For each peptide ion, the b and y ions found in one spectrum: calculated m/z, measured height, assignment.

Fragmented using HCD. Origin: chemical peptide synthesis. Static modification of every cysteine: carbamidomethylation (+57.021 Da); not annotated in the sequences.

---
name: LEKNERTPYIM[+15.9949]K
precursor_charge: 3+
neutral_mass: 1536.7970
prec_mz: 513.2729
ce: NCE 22
mz_values: [147.113,243.134,294.148,371.229,385.711,436.235,462.752,527.273,566.293,584.295,614.314,622.835,648.342,667.348,696.353,712.864,768.396]
intensity_values: [8.2,27.0,3.1,1.5,2.9,3.5,4.3,2.9,6.5,26.1,2.0,11.4,100.0,4.5,16.5,37.3,1.2]
ann: ["y1","b2","y2","b3","b6²⁺","b7²⁺","y7²⁺","y8²⁺","b9²⁺","y9²⁺","b5","b10²⁺","y10²⁺","y5","b11²⁺","y11²⁺","y6"]

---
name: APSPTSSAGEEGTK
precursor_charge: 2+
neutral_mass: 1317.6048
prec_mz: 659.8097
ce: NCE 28
mz_values: [147.113,169.097,256.129,305.182,434.225,532.249,575.765,620.289,624.291,628.294,691.326,778.358,865.390,885.395,966.437,1063.490,1150.522]
intensity_values: [5.1,34.9,40.5,4.4,6.9,100.0,43.0,8.6,60.0,7.3,9.5,6.6,18.2,5.7,12.6,62.6,47.0]
ann: ["y1","b2","b3","y3","y4","y11²⁺","y12²⁺","y6","y13²⁺","b7","y7","y8","y9","b10","y10","y11","y12"]

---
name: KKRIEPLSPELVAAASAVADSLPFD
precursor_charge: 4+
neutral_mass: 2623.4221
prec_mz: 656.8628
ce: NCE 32
mz_values: [129.102,134.045,281.113,328.216,378.166,393.568,431.263,433.285,464.285,476.801,487.964,491.250,511.643,525.327,535.323,564.333,588.012,589.848,621.035,644.714,646.390,655.425,683.056,695.924,712.067,731.443,764.346,766.962,802.480,845.996,863.415,865.562,881.515,931.049,952.594,966.568,1024.081,1067.597,1291.773]
intensity_values: [1.9,6.1,17.9,0.3,100.0,0.7,3.8,1.0,9.0,3.4,14.5,2.5,10.0,0.4,5.2,5.1,1.2,16.7,2.1,1.2,40.4,1.3,0.7,32.5,1.1,34.5,1.0,23.2,13.7,7.1,0.5,0.8,18.5,8.2,2.3,2.2,1.2,3.4,0.5]
ann: ["b2²⁺","y1","y2","b5²⁺","y3","b10³⁺","b11³⁺","b7²⁺","b12³⁺","b8²⁺","b13³⁺","y4","b14³⁺","b9²⁺","b15³⁺","b16³⁺","b17³⁺","b10²⁺","b18³⁺","b19³⁺","b11²⁺","b5","b20³⁺","b12²⁺","b21³⁺","b13²⁺","y7","b14²⁺","b15²⁺","b16²⁺","y8","b7","b17²⁺","b18²⁺","b8","b19²⁺","b20²⁺","b21²⁺","b11"]

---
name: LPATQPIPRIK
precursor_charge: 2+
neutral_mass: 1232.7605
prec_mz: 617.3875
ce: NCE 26
mz_values: [147.113,211.144,260.197,282.181,383.229,476.801,487.793,511.287,513.351,544.335,560.846,721.424,723.488,851.546,952.594,1023.631]
intensity_values: [11.4,8.6,1.4,11.1,10.1,5.8,2.8,31.4,20.1,3.2,77.0,7.5,100.0,15.6,15.5,16.7]
ann: ["y1","b2","y2","b3","b4","y8²⁺","b9²⁺","b5","y4","b10²⁺","y10²⁺","b7","y6","y7","y8","y9"]

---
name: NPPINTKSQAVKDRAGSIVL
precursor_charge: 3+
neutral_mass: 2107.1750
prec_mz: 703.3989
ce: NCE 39
mz_values: [132.102,212.103,231.170,309.156,422.240,715.446,830.473,843.979,949.047,958.568,997.573,1057.636,1128.674,1256.732,1343.764,1471.859]
intensity_values: [100.0,42.6,46.3,31.7,38.4,59.6,35.5,14.0,25.8,64.2,14.4,36.4,50.8,16.5,86.7,12.2]
ann: ["y1","b2","y2","b3","b4","y7","y8","y16²⁺","y18²⁺","y9","y19²⁺","y10","y11","y12","y13","y14"]

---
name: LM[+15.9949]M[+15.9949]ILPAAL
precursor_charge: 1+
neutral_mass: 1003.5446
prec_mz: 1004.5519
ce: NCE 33
mz_values: [203.139,261.127,371.229,408.162,484.313,521.246,634.330,873.457]
intensity_values: [1.9,51.2,23.4,100.0,8.1,59.2,5.3,2.3]
ann: ["y2","b2","y4","b3","y5","b4","b5","b8"]

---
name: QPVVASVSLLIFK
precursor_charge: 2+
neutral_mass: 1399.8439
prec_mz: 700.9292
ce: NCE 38
mz_values: [147.113,226.119,294.181,325.187,407.265,520.349,633.433,720.465,819.534,906.566,977.603,1076.671,1175.740]
intensity_values: [56.1,8.6,100.0,15.9,26.5,22.4,8.0,21.8,10.7,28.5,77.3,11.2,3.7]
ann: ["y1","b2","y2","b3","y3","y4","y5","y6","y7","y8","y9","y10","y11"]

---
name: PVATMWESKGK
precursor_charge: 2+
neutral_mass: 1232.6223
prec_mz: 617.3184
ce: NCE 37
mz_values: [147.113,197.128,204.134,268.166,332.229,369.213,419.261,500.254,548.304,734.383,865.424,966.471,1037.508,1136.577]
intensity_values: [85.1,100.0,32.1,33.5,27.6,15.7,59.9,10.3,28.0,43.9,18.2,19.9,68.0,34.1]
ann: ["y1","b2","y2","b3","y3","b4","y4","b5","y5","y6","y7","y8","y9","y10"]